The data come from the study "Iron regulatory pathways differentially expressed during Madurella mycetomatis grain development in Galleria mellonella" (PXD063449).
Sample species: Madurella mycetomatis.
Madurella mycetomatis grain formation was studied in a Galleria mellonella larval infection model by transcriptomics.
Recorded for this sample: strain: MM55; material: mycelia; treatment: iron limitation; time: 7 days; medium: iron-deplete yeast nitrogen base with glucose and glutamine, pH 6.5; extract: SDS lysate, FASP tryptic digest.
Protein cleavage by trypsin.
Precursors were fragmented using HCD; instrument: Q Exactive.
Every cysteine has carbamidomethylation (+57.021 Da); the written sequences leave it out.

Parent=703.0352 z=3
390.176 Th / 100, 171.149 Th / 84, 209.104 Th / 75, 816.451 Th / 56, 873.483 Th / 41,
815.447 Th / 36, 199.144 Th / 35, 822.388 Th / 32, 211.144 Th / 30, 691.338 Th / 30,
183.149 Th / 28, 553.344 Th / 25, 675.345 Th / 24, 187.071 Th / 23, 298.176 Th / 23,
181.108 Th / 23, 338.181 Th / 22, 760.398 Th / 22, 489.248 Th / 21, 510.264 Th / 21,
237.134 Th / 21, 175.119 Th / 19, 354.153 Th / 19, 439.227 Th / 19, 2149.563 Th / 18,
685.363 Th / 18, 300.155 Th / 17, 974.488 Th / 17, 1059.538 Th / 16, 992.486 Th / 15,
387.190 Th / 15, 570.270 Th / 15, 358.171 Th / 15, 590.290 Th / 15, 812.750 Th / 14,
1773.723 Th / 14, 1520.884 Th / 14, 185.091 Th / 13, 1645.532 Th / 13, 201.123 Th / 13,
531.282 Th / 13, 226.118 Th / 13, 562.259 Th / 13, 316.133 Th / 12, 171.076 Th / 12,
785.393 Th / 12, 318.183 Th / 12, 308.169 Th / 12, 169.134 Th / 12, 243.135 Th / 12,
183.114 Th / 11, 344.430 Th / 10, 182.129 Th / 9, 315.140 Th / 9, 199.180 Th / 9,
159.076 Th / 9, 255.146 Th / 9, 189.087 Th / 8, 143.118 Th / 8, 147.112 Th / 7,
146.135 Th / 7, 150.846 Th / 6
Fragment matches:
- 390.176: y3 +HAY
- 489.248: y4 +V
- 590.290: y5 +T
- 691.338: y6 +T
- 822.388: y7 +M
- 992.486: y9 +GL
- 199.144: b2 +VV
- 760.398: b7
- 873.483: b8 +I
- 974.488: y9-18
- 685.363: b6-18
- 171.149: a2
- 300.155: internal IEG
- 308.169: internal VHA
- 318.183: internal FGI
- 338.181: internal TVH
- 358.171: internal NDK
- 439.227: internal TTVH
Peptide call: VVNDKFGIIEGLMTTVHAY
P(correct): 99%
Also possible: -
Calculated monoisotopic mass: 2106.0820 Da | Intensity explained: 41% | Backbone bonds with an ion: 9 of 18 | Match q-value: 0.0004 | Specificity: one end was not made by the enzyme